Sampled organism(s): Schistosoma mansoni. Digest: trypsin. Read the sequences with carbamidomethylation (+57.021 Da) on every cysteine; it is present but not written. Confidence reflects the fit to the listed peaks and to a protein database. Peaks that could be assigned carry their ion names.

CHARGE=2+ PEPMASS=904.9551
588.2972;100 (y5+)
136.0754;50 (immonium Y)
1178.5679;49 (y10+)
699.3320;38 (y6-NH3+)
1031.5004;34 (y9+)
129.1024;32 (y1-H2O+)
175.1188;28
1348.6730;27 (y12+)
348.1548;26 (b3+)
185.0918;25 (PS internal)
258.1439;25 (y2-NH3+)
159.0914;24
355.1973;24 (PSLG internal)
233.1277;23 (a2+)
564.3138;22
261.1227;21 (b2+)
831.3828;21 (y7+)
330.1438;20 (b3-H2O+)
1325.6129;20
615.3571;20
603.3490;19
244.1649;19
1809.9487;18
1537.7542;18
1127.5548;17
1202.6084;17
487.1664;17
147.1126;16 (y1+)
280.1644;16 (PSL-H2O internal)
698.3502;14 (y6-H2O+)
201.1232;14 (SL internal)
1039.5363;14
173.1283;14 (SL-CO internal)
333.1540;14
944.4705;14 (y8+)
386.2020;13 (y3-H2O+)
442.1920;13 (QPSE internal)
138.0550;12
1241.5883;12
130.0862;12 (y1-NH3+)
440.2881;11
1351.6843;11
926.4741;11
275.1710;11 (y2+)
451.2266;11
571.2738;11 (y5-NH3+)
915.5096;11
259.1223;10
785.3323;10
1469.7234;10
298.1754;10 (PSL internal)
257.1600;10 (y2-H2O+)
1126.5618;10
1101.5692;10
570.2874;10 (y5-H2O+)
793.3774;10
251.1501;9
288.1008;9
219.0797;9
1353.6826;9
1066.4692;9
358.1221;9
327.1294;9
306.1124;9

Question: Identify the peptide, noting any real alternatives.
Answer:
- YPSLGIFSIDQPSEQK (99%)

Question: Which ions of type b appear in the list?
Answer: b2 and b3.

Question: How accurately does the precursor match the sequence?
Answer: Referenced to the computed m/z of 904.9569, the error is -2.0 ppm.

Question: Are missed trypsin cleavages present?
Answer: None were missed.